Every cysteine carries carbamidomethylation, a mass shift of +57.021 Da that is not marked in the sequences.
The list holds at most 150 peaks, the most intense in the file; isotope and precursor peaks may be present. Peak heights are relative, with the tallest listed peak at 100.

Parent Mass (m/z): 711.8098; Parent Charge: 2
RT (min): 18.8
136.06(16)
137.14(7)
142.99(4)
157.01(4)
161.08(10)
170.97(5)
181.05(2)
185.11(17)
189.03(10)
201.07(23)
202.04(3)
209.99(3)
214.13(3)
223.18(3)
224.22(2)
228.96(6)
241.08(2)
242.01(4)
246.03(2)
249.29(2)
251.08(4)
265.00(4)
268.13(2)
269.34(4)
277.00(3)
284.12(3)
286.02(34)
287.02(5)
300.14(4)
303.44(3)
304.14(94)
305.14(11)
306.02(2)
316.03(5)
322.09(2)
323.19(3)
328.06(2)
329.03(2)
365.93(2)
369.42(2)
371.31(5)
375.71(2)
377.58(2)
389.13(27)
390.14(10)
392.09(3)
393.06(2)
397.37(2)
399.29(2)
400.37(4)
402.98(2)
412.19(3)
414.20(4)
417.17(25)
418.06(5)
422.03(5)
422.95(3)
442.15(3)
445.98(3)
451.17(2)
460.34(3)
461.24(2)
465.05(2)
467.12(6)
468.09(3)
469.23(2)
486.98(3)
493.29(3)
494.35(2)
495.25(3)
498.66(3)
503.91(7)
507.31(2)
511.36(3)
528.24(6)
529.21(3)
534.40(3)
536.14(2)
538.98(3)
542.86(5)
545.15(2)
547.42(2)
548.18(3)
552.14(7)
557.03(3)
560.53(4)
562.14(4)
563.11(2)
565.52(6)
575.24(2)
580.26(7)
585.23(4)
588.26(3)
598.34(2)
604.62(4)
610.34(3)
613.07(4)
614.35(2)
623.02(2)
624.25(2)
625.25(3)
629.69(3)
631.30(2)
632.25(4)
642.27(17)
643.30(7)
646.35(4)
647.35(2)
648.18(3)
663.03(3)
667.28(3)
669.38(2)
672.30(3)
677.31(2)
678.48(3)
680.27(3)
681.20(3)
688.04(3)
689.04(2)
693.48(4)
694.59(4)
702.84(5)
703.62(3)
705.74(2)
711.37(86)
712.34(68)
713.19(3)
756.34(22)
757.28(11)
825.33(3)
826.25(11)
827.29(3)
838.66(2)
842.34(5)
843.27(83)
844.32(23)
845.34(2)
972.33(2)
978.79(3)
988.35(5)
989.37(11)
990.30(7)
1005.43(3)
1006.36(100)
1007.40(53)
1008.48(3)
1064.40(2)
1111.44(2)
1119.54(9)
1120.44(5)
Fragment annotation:
| m/z | ion |
|---|---|
| 185.11 | y1 +R(+10.01) |
| 300.14 | y2 +D |
| 414.20 | y3 +N |
| 528.24 | y4 +N |
| 642.27 | y5 +N |
| 756.34 | y6 +N |
| 843.27 | y7 +S |
| 1006.36 | y8 +Y |
| 1119.54 | y9 +I |
| 189.03 | b2 +TS |
| 304.14 | b3 +D |
| 417.17 | b4 +I |
| 580.26 | b5 +Y |
| 667.28 | b6 +S |
| 625.25 | y5-NH3 |
| 825.33 | y7-H2O |
| 826.25 | y7-NH3 |
| 989.37 | y8-NH3 |
| 286.02 | b3-H2O |
| 161.08 | a2 |
| 389.13 | a4 |
| 136.06 | immonium Y |
| 418.06 | b4 13C |
| 529.21 | y4 13C |
| 643.30 | y5 13C |
| 757.28 | y6 13C |
| 827.29 | y7-NH3 13C |
| 844.32 | y7 13C |
| 990.30 | y8-NH3 13C |
| 1007.40 | y8 13C |
| 1120.44 | y9 13C |
Peptide: TSDIYSNNNNDR(+10.01) [high, 99%]
PTMs: a heavy SILAC label on R12 | Molecular formula: C49[13C]6H85N15[15N]4O25 | Monoisotopic mass: 1421.6047 Da | Precursor mass error: +0.3 ppm | Explained intensity: 53% | Protein: Chromatin structure-remodeling complex protein RSC6 (RSC6, P25632) | Protein positions: 457-468 | Species: Saccharomyces cerevisiae | Stretches of unproven order: T1-S2

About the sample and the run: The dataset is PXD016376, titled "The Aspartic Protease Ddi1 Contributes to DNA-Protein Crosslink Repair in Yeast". The sample derives from Saccharomyces cerevisiae. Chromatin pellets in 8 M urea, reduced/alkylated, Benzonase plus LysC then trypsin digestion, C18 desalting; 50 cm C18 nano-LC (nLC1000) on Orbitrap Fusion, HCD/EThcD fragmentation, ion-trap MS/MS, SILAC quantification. The sample: material: chromatin fraction. Digestion protease: trypsin. MS instrument: Orbitrap Fusion | fragmentation: HCD. The fragment scans are low resolution (about ±0.5 m/z).